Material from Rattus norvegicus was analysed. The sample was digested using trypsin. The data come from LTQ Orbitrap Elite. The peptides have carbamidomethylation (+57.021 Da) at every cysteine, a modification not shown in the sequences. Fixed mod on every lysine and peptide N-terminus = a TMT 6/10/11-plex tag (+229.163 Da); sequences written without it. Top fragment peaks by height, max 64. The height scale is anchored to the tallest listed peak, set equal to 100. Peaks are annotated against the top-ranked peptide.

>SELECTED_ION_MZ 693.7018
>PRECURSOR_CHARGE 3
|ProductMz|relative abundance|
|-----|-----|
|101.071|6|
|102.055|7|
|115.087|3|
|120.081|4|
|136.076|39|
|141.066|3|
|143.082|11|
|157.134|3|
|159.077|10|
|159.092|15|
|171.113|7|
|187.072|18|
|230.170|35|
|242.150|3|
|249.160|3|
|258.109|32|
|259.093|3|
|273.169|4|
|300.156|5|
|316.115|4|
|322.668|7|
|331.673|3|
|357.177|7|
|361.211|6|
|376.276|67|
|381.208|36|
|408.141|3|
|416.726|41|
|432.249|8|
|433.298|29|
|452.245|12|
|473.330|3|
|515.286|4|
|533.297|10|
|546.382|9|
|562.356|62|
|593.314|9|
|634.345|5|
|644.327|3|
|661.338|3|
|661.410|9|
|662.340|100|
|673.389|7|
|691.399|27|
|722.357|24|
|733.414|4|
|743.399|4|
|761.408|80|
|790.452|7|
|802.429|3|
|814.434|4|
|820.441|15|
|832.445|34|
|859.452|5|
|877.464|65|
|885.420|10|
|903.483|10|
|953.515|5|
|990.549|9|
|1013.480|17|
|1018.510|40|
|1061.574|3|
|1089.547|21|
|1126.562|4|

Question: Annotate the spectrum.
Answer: 376.28 -> y1, 562.36 -> y2, 691.40 -> y3, 820.44 -> y4, 877.46 -> y5, 990.55 -> y6, 361.21 -> b1, 432.25 -> b2, 533.30 -> b3, 662.34 -> b4, 761.41 -> b5, 832.45 -> b6, 903.48 -> b7, 1018.51 -> b8, 1089.55 -> b9, 273.17 -> y2-NH3^2, 673.39 -> y3-H2O, 802.43 -> y4-H2O, 859.45 -> y5-H2O, 515.29 -> b3-H2O, 644.33 -> b4-H2O, 743.40 -> b5-H2O, 814.43 -> b6-H2O, 634.35 -> a4, 733.41 -> a5, 115.09 -> internal-AA-CO, 143.08 -> internal-AA, 159.08 -> internal-AD-CO, 171.11 -> internal-VA, 187.07 -> internal-AD, 242.15 -> internal-VAA, 258.11 -> internal-AAD, 259.09 -> internal-EE, 300.16 -> internal-EVA, 316.12 -> internal-GEE, 357.18 -> internal-VAAD, 102.06 -> imm E, 159.09 -> imm W, 230.17 -> intact tag

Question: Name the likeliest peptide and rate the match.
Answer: MATEVAADALGEEWK [99%]